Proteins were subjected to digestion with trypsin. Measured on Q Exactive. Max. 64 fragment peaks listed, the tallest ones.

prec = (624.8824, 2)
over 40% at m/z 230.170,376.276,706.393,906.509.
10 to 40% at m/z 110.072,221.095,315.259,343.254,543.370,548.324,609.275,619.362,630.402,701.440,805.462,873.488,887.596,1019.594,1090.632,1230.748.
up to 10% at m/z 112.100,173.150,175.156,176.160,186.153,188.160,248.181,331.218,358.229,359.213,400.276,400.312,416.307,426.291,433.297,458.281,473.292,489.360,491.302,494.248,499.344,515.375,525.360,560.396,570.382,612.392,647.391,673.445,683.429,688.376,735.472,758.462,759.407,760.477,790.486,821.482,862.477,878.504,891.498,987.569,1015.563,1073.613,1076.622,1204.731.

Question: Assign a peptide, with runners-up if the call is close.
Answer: (tmt)-LTVSAGDK(tmt)
Probability: 99%

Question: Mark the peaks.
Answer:
230.170,intact tag
315.259,a1
343.254,b1
376.276,y1
416.307,a2
426.291,b2-18
473.292,y2-18
491.302,y2
515.375,a3
525.360,b3-18
543.370,b3
548.324,y3
612.392,b4-18
619.362,y4
630.402,b4
673.445,a5
683.429,b5-18
688.376,y5-18
701.440,b5
706.393,y5
758.462,b6
805.462,y6
873.488,b7
906.509,y7

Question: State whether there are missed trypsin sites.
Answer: No site was missed.

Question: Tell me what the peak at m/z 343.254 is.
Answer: The peak at m/z 343.254 is the ion b1, which here means the first residue (L), charge 1+.